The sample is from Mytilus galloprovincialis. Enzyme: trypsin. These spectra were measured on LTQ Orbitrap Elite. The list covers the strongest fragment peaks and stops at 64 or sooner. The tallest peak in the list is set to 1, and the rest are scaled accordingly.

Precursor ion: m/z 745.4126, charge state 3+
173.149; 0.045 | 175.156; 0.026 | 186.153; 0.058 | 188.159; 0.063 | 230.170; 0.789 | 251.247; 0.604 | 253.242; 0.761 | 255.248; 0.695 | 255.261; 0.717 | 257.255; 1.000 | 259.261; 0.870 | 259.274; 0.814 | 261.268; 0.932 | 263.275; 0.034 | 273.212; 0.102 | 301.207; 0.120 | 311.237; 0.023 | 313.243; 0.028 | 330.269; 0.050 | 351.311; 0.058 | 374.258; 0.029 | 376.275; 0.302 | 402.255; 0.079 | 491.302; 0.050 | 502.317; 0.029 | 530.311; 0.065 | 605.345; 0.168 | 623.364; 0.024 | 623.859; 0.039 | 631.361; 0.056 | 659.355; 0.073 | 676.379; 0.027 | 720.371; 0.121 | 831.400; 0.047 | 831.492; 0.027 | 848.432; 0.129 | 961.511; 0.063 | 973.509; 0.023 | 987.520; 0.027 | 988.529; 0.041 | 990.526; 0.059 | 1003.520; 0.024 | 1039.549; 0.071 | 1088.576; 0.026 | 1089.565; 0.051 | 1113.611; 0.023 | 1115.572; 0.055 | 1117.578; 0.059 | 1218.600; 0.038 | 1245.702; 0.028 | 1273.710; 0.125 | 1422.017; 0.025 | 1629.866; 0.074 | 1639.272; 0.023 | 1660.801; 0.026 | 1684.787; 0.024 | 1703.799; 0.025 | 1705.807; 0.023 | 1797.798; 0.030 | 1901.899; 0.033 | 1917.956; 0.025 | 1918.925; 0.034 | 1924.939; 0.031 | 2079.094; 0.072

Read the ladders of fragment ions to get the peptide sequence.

The neutral mass of the precursor (m/z 745.4126, 3+) is 2233.216 Da.

Reading from the C-terminal end, the y series starts at water plus a proton (19.018):
y1 376.275: +357.257 = K(+229.16)
y2 491.302: +115.027 = D
y3 605.345: +114.043 = N
y4 720.371: +115.026 = D
y5 848.432: +128.061 = Q
y6 961.511: +113.079 = L/I
y7 1089.565: +128.054 = Q
MH+ minus the last y ion: 1144.66 = unidentified residues

b ladder (N-terminus first), start = proton (1.007):
b1 301.207: +300.200 = A with the terminal +229.16
b2 402.255: +101.048 = T
b3 530.311: +128.056 = Q
b4 659.355: +129.044 = E
b ion 1273.710: +614.355 = unidentified residues
b ion 1629.866: +356.156 = unidentified residues
Last b -> MH+ - H2O (whole peptide): 586.35 = unidentified residues

b 659.355 plus y 1089.565 differs from the neutral mass plus two protons by 486.31 = a gap that fits E + K(+229.16) (order open)

The steps fix (+229.16)-ATQE[486.31 Da]QLQDNDK(+229.16), where a mass stands for residues that they leave open. Mass does not tell L from I, so L stands for either.

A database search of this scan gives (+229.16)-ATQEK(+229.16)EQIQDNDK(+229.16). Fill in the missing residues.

486.31 = K(+229.16)E (calculated 486.300)
Whole peptide: calculated 2233.216 Da, measured 2233.216.

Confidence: high
Assigned peaks:
intact tag 230.170
a1 273.212
b1 301.207
a2 374.258
y1 376.275
b2 402.255
y2 491.302
a3 502.317
b3 530.311
y3 605.345
a4 631.361
b4 659.355
y4 720.371
y5-17 831.400
y5 848.432
y6 961.511
y7 1089.565
b7 1273.710
b10 1629.866